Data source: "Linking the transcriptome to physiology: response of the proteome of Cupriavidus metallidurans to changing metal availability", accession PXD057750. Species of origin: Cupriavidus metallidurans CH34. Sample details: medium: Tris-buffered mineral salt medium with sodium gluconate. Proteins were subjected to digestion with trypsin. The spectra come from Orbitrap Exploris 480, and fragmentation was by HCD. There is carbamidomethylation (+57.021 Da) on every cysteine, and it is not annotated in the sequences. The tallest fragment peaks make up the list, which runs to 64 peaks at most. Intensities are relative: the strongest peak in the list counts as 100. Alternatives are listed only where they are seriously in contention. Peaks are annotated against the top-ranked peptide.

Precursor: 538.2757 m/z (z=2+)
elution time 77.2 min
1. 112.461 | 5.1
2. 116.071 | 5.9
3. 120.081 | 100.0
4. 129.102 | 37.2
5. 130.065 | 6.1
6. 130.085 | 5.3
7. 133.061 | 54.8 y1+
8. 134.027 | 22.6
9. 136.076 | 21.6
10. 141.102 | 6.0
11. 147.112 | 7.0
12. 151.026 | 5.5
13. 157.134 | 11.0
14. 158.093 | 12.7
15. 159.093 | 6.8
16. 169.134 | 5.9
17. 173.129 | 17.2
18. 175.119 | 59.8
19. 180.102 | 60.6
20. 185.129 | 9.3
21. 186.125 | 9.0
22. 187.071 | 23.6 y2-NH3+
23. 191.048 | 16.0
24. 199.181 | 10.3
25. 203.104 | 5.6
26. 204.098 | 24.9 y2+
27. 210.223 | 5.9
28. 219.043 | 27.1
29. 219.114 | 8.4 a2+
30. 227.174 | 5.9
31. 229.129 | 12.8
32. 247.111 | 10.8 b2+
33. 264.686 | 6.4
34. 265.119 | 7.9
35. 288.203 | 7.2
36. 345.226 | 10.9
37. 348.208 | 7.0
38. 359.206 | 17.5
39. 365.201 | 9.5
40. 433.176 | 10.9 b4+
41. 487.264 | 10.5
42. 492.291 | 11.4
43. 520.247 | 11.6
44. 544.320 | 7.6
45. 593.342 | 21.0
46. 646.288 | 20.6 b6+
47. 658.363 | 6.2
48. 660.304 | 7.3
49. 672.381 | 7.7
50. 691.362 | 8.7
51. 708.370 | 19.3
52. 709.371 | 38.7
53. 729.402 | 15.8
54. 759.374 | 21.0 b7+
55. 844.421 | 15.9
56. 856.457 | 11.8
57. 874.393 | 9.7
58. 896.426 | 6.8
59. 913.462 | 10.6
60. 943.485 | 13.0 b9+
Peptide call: M(+15.99)VEGVNILAN (0.99)
PTMs: oxidation on M1
Theoretical neutral mass: 1074.5379 Da
Share of listed intensity explained: 19%
Bonds covered: 6 of 9
Protein match: Chaperonin GroEL (groEL, Q1LQS4)
Specificity: one end was not made by the enzyme
Residues the ladder does not order: M1-V2, E3-G4, V5-N6